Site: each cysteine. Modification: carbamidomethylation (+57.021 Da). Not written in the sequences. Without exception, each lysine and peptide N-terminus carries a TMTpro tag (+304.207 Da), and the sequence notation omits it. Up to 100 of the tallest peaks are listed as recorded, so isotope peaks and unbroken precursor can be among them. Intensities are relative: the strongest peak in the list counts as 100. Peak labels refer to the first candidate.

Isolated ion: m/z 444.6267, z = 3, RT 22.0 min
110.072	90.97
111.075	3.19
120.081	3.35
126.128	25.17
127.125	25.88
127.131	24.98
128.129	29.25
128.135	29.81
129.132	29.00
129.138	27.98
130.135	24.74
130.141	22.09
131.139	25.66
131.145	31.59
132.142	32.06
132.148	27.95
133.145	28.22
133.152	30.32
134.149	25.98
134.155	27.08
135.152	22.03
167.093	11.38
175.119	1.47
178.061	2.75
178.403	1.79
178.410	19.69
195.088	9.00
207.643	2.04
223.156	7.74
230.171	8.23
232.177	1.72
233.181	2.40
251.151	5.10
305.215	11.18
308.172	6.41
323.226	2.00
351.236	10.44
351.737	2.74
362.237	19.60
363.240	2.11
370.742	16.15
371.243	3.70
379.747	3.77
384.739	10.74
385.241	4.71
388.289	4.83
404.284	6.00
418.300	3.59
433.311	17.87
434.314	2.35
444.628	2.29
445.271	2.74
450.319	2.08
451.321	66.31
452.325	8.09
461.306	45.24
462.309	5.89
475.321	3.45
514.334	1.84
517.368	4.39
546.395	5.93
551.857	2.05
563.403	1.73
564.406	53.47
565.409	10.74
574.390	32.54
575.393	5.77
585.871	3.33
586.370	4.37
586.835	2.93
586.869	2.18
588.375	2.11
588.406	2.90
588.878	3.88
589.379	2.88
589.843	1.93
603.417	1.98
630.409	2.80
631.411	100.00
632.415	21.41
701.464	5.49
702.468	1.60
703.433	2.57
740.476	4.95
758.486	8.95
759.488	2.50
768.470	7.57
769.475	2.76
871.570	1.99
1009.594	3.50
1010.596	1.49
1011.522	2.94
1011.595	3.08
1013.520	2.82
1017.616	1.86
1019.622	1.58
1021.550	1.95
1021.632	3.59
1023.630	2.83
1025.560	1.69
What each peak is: 451.321 -> y1 | 564.406 -> y2 | 701.464 -> y3 | 351.236 -> y3^2+ | 758.486 -> y4 | 379.747 -> y4^2+ | 871.570 -> y5 | 362.237 -> b1 | 461.306 -> b2 | 574.390 -> b3 | 631.411 -> b4 | 768.470 -> b5 | 384.739 -> b5^2+ | 740.476 -> y4-18 | 433.311 -> a2 | 546.395 -> a3 | 603.417 -> a4 | 444.628 -> parent^3+ | 167.093 -> int GH-28 | 195.088 -> int GH | 223.156 -> int HL-28 | 251.151 -> int HL | 308.172 -> int LGH | 110.072 -> imm. H | 305.215 -> cleaved tag | 126.128 -> reporter | 127.125 -> reporter | 127.131 -> reporter | 128.129 -> reporter | 128.135 -> reporter | 129.132 -> reporter | 129.138 -> reporter | 130.135 -> reporter | 130.141 -> reporter | 131.139 -> reporter | 131.145 -> reporter | 132.142 -> reporter | 132.148 -> reporter | 133.145 -> reporter | 133.152 -> reporter | 134.149 -> reporter | 134.155 -> reporter | 135.152 -> reporter | 111.075 -> imm. H isotope | 351.737 -> y3^2+ isotope | 363.240 -> b1 isotope | 385.241 -> b5^2+ isotope | 434.314 -> a2 isotope | 452.325 -> y1 isotope | 462.309 -> b2 isotope | 565.409 -> y2 isotope | 575.393 -> b3 isotope | 632.415 -> b4 isotope | 702.468 -> y3 isotope | 759.488 -> y4 isotope | 769.475 -> b5 isotope
Possible identities:
#1 GVLGHLK (0.99)
Molecular formula: C49[13C]14H108N12[15N]4O14
Calculated mass: 1330.8582 Da
Share of listed intensity explained: 88%
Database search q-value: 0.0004
Source protein: Centrosomal protein 20 (CEP20, Q96NB1)
Neutral mass: 1330.858 Da

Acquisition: Organism of origin: Homo sapiens. Peptides were generated by digestion with trypsin. The instrument was Orbitrap Fusion Lumos, and the fragmentation method was HCD.